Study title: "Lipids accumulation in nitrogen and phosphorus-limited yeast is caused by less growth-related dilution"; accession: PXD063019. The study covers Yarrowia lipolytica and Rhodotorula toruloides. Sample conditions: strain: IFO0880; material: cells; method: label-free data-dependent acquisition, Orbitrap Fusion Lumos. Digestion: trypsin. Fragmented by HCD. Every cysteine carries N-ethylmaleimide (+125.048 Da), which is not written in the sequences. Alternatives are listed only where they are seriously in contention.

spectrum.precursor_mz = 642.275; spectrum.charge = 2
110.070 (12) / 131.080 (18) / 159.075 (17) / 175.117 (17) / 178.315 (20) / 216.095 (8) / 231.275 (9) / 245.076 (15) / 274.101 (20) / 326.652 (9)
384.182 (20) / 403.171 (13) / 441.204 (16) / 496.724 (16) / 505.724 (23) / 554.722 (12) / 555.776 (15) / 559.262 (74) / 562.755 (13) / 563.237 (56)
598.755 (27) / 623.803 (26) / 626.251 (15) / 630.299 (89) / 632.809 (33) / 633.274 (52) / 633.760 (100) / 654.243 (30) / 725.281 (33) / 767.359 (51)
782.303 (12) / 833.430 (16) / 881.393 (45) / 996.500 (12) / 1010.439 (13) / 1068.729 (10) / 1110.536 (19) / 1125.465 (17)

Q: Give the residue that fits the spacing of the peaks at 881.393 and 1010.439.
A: Gap: 129.046 | Match: glutamate (E) | Residue mass: 129.043

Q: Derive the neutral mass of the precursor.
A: 1282.535 Da, found by subtracting 1.00728 from the m/z and multiplying the difference by 2.

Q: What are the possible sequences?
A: SADENHAGVCR
Certainty: 99%

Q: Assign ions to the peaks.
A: 110.070 [immonium H], 131.080 [a(2)], 159.075 [b(2)], 175.117 [y(1)], 245.076 [internal DE], 274.101 [b(3)], 384.182 [y(6) 2+], 403.171 [y(2)], 441.204 [y(7) 2+], 496.724 [y(8)-H2O 2+], 505.724 [y(8) 2+], 554.722 [y(9)-NH3 2+], 559.262 [y(4)], 563.237 [y(9) 2+], 598.755 [y(10) 2+], 626.251 [a(6)], 630.299 [y(5)], 633.760 [precursor-NH3 2+], 654.243 [b(6)], 725.281 [b(7)], 767.359 [y(6)], 782.303 [b(8)], 881.393 [y(7)], 1010.439 [y(8)], 1125.465 [y(9)]

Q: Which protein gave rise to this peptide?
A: Elongator complex protein 2 (AAT19DRAFT_14918, A0A2T0A963, Rhodotorula toruloides), residues 50 to 60.

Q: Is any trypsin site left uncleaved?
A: Zero.

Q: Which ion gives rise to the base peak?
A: m/z 633.760 is precursor-NH3 2+: the whole peptide after loss of ammonia.

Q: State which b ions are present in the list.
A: b2, b3, b6, b7 and b8.